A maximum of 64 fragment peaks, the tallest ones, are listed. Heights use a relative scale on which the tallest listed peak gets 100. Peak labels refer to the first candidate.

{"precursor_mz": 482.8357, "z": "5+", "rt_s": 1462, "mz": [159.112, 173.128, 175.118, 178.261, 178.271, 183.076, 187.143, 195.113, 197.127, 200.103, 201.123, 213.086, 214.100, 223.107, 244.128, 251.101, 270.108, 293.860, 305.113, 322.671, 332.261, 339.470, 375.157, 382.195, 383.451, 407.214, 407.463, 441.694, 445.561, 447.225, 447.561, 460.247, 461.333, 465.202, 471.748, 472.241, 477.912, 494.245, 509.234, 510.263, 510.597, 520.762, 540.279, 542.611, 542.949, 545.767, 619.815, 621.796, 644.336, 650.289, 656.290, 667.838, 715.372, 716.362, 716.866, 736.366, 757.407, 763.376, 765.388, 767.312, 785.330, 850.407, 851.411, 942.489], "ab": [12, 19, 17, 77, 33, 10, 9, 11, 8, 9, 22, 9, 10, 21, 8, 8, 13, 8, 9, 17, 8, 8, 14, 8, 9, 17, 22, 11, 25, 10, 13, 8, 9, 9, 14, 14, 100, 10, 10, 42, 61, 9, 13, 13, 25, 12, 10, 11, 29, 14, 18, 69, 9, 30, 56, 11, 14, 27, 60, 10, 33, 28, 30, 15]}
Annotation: 757.407: y7; 942.489: y9; 471.748: y9^2+; 540.279: y10^2+; 667.838: y13^2+; 445.561: y13^3+; 716.362: y14^2+; 477.912: y14^3+; 510.263: y15^3+; 542.611: y16^3+; 270.108: b3; 656.290: b6; 785.330: b7; 441.694: b8^2+; 509.234: b15^3+; 244.128: y3-NH3; 767.312: b7-H2O; 510.597: y15^3+ isotope
Proposed sequence: GPDKEEEPPPPASHGQGWRPGGK (probable)
Modifications: none; Theoretical neutral mass: 2409.1462 Da; Precursor mass error: -1.7 ppm; Share of listed intensity explained: 38%; Neutral mass: 2409.142 Da

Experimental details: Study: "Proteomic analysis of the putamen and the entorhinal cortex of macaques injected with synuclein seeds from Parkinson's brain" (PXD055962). Recorded for this sample: organism: Papio (baboon). The proteins underwent trypsin digestion. Instrument: Orbitrap Fusion Lumos; fragmentation: HCD.